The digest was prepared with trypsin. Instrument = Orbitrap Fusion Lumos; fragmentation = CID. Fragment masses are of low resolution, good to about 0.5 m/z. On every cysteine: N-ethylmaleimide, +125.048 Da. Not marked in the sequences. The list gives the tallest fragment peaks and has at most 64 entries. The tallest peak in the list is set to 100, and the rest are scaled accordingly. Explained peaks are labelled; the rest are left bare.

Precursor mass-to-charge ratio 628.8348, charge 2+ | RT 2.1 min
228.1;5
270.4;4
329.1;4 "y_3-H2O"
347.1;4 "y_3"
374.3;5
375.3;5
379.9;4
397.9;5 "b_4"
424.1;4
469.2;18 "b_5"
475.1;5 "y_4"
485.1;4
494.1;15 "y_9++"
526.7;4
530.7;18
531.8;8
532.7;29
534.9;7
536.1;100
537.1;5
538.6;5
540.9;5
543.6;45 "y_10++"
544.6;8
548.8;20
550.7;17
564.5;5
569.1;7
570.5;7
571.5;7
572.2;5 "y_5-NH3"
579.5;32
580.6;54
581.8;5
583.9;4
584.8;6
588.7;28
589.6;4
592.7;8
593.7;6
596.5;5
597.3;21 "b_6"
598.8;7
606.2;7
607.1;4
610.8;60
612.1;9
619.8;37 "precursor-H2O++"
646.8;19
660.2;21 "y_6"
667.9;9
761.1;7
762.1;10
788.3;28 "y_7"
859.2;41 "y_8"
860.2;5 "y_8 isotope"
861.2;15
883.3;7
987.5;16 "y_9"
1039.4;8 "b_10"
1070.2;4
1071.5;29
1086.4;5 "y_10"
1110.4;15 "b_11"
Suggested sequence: AVVQAQANQEAK
Reliability: very high
PTMs: none | Monoisotopic mass: 1255.6521 Da | Precursor mass error: +2.4 ppm | Share of listed intensity explained: 33% | Observed mass: 1255.655 Da